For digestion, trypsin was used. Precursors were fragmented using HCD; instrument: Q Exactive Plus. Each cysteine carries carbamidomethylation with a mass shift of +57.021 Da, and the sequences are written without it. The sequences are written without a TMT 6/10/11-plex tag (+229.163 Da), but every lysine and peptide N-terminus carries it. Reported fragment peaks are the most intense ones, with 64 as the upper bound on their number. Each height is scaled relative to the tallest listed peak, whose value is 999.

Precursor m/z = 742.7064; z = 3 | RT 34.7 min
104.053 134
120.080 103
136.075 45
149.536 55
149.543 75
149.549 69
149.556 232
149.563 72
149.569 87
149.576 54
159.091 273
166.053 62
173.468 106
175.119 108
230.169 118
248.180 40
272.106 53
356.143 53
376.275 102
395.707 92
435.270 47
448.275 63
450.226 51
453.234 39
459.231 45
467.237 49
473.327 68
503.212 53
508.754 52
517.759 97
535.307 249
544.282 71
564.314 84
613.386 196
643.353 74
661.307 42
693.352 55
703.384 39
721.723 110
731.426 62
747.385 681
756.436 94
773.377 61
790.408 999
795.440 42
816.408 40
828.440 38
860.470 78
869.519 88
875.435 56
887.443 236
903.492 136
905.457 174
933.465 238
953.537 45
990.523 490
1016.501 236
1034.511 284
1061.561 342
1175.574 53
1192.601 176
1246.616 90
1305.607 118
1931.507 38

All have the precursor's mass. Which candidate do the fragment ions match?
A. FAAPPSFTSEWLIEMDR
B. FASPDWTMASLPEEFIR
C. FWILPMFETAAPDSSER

Final answer: B, FASPDWTMASLPEEFIR. Compare the matched b and y ions: 2 for A, 15 for B and 1 for C.

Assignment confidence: 0.99
Peak labels:
y6: 790.408
b5: 747.385
y8: 990.523
y9: 1061.561
b7: 1034.511
imm W: 159.091
b3: 535.307
b6: 933.465
b7-18: 1016.501
y10: 1192.601
y7: 903.492
imm M: 104.053
b10-18: 1305.607
intact tag: 230.169
y1: 175.119
imm F: 120.080
y6(2+): 395.707
y4: 564.314
b2: 448.275
y6-17: 773.377
y5: 693.352
internal-PEE: 356.143
y10-17: 1175.574
internal-PEEF: 503.212
y3: 435.270